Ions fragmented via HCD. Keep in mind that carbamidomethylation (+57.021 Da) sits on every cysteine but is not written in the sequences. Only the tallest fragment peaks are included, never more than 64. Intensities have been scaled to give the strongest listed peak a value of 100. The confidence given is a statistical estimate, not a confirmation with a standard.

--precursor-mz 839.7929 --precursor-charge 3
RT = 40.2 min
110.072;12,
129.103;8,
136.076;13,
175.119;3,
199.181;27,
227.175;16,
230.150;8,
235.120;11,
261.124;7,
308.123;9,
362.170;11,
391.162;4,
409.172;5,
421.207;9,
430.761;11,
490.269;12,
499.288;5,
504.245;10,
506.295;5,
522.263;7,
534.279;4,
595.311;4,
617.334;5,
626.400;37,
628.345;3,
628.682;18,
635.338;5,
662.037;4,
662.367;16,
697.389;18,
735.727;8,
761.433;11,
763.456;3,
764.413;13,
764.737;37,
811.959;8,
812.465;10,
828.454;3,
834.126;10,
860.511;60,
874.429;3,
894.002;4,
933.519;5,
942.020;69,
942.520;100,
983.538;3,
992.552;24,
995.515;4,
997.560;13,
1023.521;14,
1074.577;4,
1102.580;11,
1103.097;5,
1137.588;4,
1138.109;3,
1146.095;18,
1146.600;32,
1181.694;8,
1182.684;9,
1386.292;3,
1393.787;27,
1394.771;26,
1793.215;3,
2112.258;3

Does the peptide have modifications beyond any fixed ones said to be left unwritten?
No modifications to list.

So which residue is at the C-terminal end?
R, arginine.

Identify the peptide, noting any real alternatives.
{"LLSGYTPYTKPDAIHPHPLLQR": "very strong"}

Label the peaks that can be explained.
mz,ion
110.072,Imm-H
136.076,Imm-Y
175.119,y1
199.181,a2
227.175,b2
230.150,internal TK
235.120,internal HP
261.124,internal PY
308.123,internal SGY
362.170,internal YTP
409.172,internal SGYT
421.207,internal LSGY
430.761,y7^2+
490.269,internal PYTK
499.288,y8^2+
617.334,b6-H2O
626.400,y5
635.338,b6
697.389,y12^2+
761.433,y13^2+
763.456,y6
811.959,y14^2+
812.465,y14^2+ M+1
834.126,precursor-NH3^3+
860.511,y7
933.519,y16-NH3^2+
942.020,y16^2+
942.520,y16^2+ M+1
983.538,y17-H2O^2+
992.552,y17^2+
997.560,y8
1102.580,y19^2+
1137.588,y20-NH3^2+
1146.095,y20^2+
1146.600,y20^2+ M+1
1181.694,y10
1393.787,y12

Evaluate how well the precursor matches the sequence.
Referenced to the computed m/z of 839.7919, the error is +1.1 ppm.

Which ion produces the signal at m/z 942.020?
For m/z 942.020, the assignment is y16^2+: the last 16 residues (PYTKPDAIHPHPLLQR), charge 2+.